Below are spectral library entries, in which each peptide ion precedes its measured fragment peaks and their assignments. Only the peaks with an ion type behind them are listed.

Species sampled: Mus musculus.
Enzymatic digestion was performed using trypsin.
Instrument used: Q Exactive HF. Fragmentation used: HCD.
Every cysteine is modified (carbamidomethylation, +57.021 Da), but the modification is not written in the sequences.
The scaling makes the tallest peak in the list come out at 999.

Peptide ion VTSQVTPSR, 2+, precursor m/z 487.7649
175.119(999) = y1
774.404(838) = y7
183.112(700) = b2-H2O
559.317(643) = y5
173.128(524) = a2
460.252(507) = y4
201.122(467) = b2
359.204(430) = y3
216.097(336) = int. SQ
687.366(310) = y6
875.458(270) = y8
158.092(166) = y1-NH3
670.351(134) = y6-NH3
342.177(109) = y3-NH3
245.123(93) = y2-NH3
228.132(86) = int. QV
416.222(85) = b4
335.188(78) = y6-H2O^2
Assignment confidence: firm

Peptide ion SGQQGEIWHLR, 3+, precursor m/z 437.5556
425.260(999) = y3
611.339(974) = y4
175.118(870) = y1
288.202(726) = y2
159.091(640) = W immonium
145.060(439) = b2
910.487(265) = y7
724.427(241) = y5
186.087(237) = int. GQ
297.119(212) = int. QGE-H2O
169.060(201) = int. GE-H2O
187.071(200) = int. GE
306.173(177) = y4^2
408.234(158) = y3-NH3
324.146(155) = int. WH
297.660(149) = y4-NH3^2
213.134(148) = y3^2
158.092(145) = y1-NH3
510.770(117) = y8-H2O^2
455.745(105) = y7^2
273.118(103) = b3
362.715(101) = y5^2
853.465(92) = y6
575.294(87) = y9-NH3^2
159.076(86) = int. GE-CO
315.128(85) = int. QGE
271.176(81) = y2-NH3
245.123(77) = a3
Assignment confidence: firm

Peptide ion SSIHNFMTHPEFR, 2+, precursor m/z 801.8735
1178.549(999) = y9
548.280(993) = y4
1064.498(908) = y8
175.119(793) = y1
322.188(789) = y2
917.427(783) = y7
425.213(529) = b4
786.381(481) = y6
252.107(283) = int. HN
685.334(277) = y5
658.304(251) = y10^2
539.261(241) = b5
1315.617(225) = y10
397.218(168) = a4
175.071(153) = b2
Assignment confidence: firm